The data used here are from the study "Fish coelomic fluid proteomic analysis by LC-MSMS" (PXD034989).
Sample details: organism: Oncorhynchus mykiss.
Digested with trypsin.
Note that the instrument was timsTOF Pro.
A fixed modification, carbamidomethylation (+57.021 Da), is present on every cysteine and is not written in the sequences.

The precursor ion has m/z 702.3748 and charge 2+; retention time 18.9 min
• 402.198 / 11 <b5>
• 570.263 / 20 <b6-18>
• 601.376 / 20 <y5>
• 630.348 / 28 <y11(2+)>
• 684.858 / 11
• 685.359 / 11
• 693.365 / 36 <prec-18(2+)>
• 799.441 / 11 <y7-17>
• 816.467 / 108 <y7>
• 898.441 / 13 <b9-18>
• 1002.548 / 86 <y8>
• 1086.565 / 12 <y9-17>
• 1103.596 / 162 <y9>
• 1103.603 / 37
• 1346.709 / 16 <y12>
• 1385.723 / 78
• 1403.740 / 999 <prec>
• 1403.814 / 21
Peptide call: GSGVTWNTLQGKR - 99%
Mods: none
Calculated monoisotopic mass: 1402.7317 Da
Intensity explained: 91%
Bond coverage: 6 of 12
Precursor neutral mass: 1402.735 Da
Stretches of unproven order: G3-V4, N7-T8, L9-R13